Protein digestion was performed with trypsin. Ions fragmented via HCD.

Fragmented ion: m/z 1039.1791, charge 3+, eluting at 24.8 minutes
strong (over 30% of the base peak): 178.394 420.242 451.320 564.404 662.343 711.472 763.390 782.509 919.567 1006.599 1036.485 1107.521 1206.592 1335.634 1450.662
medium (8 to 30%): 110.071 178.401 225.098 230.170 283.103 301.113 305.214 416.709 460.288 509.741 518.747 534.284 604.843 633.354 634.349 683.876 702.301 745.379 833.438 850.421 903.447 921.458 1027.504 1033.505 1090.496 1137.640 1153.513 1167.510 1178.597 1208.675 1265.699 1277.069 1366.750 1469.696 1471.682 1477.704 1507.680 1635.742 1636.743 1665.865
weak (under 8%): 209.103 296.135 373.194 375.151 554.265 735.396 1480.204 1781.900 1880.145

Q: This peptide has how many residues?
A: 24 residues long.

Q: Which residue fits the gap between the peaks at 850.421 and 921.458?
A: The match is alanine (A): gap 71.037, residue mass 71.037.

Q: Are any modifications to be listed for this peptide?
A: Yes, the peptide carries a TMTpro tag on the N-terminus and a TMTpro tag on K24.

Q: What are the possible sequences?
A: (+304.21)-DNQTSADAVEDGQNTGAMSHAFIK(+304.21)
Confidence: confident, 99%
Not ruled out: none close

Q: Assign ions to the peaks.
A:
m/z 110.07: immonium H
m/z 209.10: int HA
m/z 225.10: int SH
m/z 296.14: int SHA
m/z 301.11: int DGQ
m/z 305.21: tag ion
m/z 375.15: int TSAD
m/z 420.24: b1
m/z 451.32: y1
m/z 460.29: y5++
m/z 534.28: b2
m/z 564.40: y2
m/z 604.84: y8++
m/z 633.35: y9++
m/z 634.35: a3
m/z 662.34: b3
m/z 683.88: y10++
m/z 711.47: y3
m/z 735.40: a4
m/z 745.38: b4-H2O
m/z 763.39: b4
m/z 782.51: y4
m/z 833.44: y13++
m/z 850.42: b5
m/z 903.45: b6-H2O
m/z 919.57: y5
m/z 921.46: b6
m/z 1006.60: y6
m/z 1033.51: prec-NH3+++
m/z 1036.49: b7
m/z 1090.50: b8-NH3
m/z 1107.52: b8
m/z 1137.64: y7
m/z 1167.51: b20++
m/z 1178.60: a9
m/z 1206.59: b9
m/z 1208.68: y8
m/z 1265.70: y9
m/z 1335.63: b10
m/z 1366.75: y10
m/z 1450.66: b11
m/z 1507.68: b12
m/z 1635.74: b13
m/z 1636.74: b13 M+1
m/z 1665.87: y13

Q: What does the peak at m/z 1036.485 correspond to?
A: Peak m/z 1036.485 -> b7: the first 7 residues (DNQTSAD), charge 1+.

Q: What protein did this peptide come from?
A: Metacaspase-1 (MCA1, Q08601), residues 364 to 387.

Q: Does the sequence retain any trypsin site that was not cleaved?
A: No.

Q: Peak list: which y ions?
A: y1, y2, y3, y4, y5, y6, y7, y8, y9, y10 and y13.